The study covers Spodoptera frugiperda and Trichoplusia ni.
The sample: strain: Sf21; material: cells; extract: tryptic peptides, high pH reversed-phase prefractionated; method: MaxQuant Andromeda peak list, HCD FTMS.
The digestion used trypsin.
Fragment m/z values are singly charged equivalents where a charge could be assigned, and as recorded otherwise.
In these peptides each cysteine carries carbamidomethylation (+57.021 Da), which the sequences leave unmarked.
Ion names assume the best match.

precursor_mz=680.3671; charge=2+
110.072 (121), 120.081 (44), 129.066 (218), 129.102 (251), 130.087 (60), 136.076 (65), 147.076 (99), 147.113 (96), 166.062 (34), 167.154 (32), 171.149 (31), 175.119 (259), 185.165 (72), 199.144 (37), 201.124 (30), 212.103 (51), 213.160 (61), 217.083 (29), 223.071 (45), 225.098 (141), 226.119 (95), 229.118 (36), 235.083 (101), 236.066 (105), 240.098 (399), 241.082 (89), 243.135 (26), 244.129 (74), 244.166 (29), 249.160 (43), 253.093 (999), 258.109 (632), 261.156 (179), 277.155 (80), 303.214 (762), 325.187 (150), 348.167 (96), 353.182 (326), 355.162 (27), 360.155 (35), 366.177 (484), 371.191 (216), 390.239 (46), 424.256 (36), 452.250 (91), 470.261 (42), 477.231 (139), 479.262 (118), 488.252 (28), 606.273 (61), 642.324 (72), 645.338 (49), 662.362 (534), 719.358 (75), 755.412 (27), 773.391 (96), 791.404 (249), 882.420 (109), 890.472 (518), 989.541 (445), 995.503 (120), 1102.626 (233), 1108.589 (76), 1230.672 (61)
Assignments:
y1+ +R: 175.119
y2+ +K: 303.214
y5+ +PFD: 662.362
y6+ +E: 791.404
y7+ +V: 890.472
y8+ +V: 989.541
y9+ +I: 1102.626
b2+ +EQ: 258.109
b3+ +I: 371.191
b4+ +V: 470.261
y5-NH3+: 645.338
y6-H2O+: 773.391
b2-H2O+: 240.098
b2-NH3+: 241.082
b3-H2O+: 353.182
b4-H2O+: 452.250
internal-VV-CO: 171.149
internal-IV-CO: 185.165
internal-VV: 199.144
internal-VE-CO: 201.124
internal-IV: 213.160
internal-VE: 229.118
internal-DK: 244.129
internal-PFD: 360.155
internal-PFDK: 488.252
imm(F): 120.081
Putative peptide: EQIVVEPFDKR, 99%
Precursor error: +0.2 ppm | Backbone bonds with an ion: 7 of 10 | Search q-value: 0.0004 | Precursor neutral mass: 1358.720 Da | Order not fixed by the main ion series: E1-Q2, P7-D9